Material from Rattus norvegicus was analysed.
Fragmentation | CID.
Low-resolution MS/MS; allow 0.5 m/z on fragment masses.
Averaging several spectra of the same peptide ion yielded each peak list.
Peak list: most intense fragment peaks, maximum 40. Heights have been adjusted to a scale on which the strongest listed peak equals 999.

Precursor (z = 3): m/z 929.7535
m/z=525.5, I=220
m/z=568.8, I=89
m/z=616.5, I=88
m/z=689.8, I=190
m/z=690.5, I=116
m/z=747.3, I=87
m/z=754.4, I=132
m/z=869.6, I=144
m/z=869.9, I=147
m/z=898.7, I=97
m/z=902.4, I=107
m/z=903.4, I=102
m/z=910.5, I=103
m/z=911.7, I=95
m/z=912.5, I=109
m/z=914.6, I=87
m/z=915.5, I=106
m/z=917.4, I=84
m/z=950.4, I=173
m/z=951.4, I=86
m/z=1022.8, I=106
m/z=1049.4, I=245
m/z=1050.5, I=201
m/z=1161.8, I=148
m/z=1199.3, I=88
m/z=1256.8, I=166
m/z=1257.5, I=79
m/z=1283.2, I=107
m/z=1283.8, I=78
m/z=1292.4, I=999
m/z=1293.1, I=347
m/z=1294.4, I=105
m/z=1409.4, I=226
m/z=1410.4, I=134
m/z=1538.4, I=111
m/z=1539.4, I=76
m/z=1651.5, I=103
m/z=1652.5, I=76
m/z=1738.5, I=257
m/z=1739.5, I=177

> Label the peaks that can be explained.
* 1294.4 = y10
* 1409.4 = y11 +D
* 1538.4 = y12 +E
* 1651.5 = y13 +I
* 1738.5 = y14 +S
* 754.4 = b6
* 950.4 = b8 +PV
* 1049.4 = b9 +V
* 525.5 = b9++
* 568.8 = b10++ +S
* 689.8 = b12++ +IE
* 747.3 = b13++ +D
* 869.6 = b15++ +PF
* 1199.3 = b20++
* 1256.8 = b21++ +D
* 1292.4 = b22++ +A
* 616.5 = b11-H2O++
* 1283.2 = b22-H2O++
* 1283.8 = b22-NH3++
* 951.4 = b8 isotope
* 1050.5 = b9 isotope
* 1410.4 = y11 isotope
* 1539.4 = y12 isotope
* 1652.5 = y13 isotope
* 1739.5 = y14 isotope

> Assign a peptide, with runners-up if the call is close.
SFIKDYPVVSIEDPFDQDDWDAW [very strong, 99%]